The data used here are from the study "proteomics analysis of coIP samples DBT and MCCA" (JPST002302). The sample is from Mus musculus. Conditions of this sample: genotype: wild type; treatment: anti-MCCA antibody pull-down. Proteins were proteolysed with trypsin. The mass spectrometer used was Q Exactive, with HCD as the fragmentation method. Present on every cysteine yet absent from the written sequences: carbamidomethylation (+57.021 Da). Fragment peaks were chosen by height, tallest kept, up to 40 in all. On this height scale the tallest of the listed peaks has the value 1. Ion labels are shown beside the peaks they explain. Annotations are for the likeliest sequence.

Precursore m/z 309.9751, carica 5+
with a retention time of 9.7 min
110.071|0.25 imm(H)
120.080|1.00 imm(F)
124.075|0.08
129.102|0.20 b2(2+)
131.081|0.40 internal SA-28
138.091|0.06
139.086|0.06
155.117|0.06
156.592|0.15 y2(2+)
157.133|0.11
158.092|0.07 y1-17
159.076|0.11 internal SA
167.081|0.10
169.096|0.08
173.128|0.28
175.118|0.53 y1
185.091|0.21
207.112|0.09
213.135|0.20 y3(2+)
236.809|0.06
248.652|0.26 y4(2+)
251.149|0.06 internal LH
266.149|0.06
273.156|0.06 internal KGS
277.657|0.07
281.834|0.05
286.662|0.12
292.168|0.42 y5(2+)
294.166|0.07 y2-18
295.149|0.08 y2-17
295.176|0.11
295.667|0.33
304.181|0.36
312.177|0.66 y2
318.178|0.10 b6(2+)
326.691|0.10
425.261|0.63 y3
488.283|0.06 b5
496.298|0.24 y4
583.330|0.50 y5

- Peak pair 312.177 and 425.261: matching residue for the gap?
  The residue matching the gap of 113.084 is leucine or isoleucine (L/I), residue mass 113.084.

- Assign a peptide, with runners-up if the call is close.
  KKGSSFQTVSALHR [0.99]

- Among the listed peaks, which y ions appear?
  y1, y2, y3, y4 and y5.

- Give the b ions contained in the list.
  b2, b5 and b6.